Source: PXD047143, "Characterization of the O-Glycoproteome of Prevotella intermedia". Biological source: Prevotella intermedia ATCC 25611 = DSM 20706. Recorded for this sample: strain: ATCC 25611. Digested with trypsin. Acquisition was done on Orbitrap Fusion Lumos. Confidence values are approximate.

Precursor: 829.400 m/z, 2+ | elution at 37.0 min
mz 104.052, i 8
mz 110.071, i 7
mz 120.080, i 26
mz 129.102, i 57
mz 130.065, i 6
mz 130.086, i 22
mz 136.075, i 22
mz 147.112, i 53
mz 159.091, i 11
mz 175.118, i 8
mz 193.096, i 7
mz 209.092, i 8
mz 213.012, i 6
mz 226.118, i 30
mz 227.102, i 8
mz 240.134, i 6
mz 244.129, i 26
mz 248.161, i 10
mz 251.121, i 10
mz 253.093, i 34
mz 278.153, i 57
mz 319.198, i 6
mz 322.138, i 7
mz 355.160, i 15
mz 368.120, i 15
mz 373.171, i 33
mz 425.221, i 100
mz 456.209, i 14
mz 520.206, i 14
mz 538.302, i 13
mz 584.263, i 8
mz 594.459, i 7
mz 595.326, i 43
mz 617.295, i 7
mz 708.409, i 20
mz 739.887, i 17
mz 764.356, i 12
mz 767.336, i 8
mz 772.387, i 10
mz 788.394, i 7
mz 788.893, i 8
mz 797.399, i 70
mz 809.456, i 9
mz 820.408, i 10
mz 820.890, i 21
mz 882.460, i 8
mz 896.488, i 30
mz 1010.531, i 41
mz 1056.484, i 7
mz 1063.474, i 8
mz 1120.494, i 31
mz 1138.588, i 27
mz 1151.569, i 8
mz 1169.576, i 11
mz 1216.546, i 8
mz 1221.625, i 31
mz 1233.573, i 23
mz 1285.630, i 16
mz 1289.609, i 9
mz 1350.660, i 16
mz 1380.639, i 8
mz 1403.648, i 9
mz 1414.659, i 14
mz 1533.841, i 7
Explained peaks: 147.112: y1+, 278.153: y2+, 425.221: y3+, 538.302: y4+, 595.326: y5+, 708.409: y6+, 809.456: y7+, 896.488: y8+, 1010.531: y9+, 1138.588: y10+, 1285.630: y11+, 1414.659: y12+, 244.129: b2+, 373.171: b3+, 520.206: b4+, 1063.474: b9+, 1120.494: b10+, 1233.573: b11+, 617.295: b11++, 1380.639: b12+, 129.102: y1-H2O+, 130.086: y1-NH3+, 1221.625: y11-CH4SO+, 1350.660: y12-CH4SO+, 226.118: b2-H2O+, 227.102: b2-NH3+, 355.160: b3-H2O+, 456.209: b4-CH4SO+, 584.263: b5-CH4SO+, 1169.576: b11-CH4SO+, 1216.546: b11-NH3+, 797.399: precursor-CH4SO++, 820.890: precursor-NH3++, 104.052: M immonium, 120.080: F immonium
Candidate sequences:
#1 DKEM[Oxidation]QNSTIGIFMK	99%
Modifications: oxidation on M4 | Matched intensity: 76% | Backbone bonds with an ion: 12 of 13 | Observed mass: 1656.785 Da | Order not shown by the fragments: D1-K2